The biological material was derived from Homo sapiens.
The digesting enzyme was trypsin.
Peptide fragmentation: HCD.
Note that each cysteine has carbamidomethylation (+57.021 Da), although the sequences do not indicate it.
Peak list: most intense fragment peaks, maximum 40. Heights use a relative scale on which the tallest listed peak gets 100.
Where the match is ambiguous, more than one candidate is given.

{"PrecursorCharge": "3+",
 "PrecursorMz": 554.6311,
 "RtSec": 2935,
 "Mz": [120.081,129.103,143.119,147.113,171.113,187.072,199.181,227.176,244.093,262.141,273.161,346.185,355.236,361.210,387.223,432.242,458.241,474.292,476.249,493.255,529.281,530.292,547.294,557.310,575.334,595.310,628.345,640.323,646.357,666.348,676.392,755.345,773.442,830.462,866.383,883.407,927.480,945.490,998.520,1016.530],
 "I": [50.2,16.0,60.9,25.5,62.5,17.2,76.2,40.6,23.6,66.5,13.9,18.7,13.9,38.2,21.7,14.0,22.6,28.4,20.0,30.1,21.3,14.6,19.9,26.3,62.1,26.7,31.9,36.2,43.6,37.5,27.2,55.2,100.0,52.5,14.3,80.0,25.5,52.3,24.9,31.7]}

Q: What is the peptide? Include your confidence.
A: VAFGSLAAN(+0.98)GPTTLVDK, 0.99

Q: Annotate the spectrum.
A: y1 147.113, y2 262.141, y3 361.210, y4 474.292, y6 676.392, y7 773.442, y7(2+) 387.223, y8 830.462, y9 945.490, y10 1016.530, b2 171.113, b7 646.357, y1-H2O 129.103, y9-H2O 927.480, y10-H2O 998.520, b6-H2O 557.310, b7-H2O 628.345, a2 143.119, internal AN(+0.98) 187.072, internal AN(+0.98)G 244.093, imm. F 120.081

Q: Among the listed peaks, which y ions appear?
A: y1, y2, y3, y4, y6, y7, y8, y9 and y10.

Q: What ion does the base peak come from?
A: The peak at m/z 773.442 is the ion y7, which here means the last 7 residues (PTTLVDK), charge 1+.